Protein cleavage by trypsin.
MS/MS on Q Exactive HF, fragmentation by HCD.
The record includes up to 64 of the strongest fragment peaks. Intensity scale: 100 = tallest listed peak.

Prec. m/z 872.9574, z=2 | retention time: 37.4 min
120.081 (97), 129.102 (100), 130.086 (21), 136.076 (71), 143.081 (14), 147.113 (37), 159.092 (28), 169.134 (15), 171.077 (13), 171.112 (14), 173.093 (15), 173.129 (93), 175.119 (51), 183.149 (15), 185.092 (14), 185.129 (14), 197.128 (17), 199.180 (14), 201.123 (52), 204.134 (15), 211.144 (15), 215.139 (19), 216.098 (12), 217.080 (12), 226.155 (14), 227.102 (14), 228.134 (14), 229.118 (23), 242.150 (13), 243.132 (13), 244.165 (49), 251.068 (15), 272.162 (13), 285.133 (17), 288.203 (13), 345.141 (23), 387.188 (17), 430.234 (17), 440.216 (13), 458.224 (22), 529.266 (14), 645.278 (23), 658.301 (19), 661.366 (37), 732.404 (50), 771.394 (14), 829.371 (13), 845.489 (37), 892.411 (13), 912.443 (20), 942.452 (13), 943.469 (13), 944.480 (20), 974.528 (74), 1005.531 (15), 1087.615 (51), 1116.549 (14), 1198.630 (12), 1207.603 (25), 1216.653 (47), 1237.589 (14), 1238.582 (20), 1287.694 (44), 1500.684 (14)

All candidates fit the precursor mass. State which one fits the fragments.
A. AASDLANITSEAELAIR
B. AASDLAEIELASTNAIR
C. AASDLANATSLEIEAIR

Which one? B, AASDLAEIELASTNAIR.

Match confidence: 99%
Explained peaks:
| m/z | ion |
|---|---|
| 143.081 | b2 |
| 175.119 | y1 |
| 272.162 | internal-LAS |
| 288.203 | y2 |
| 345.141 | b4 |
| 387.188 | internal-ASDL |
| 430.234 | a5 |
| 440.216 | b5-18 |
| 458.224 | b5 |
| 529.266 | b6 |
| 658.301 | b7 |
| 661.366 | y6 |
| 732.404 | y7 |
| 771.394 | b8 |
| 845.489 | y8 |
| 974.528 | y9 |
| 1087.615 | y10 |
| 1198.630 | y11-18 |
| 1216.653 | y11 |
| 1287.694 | y12 |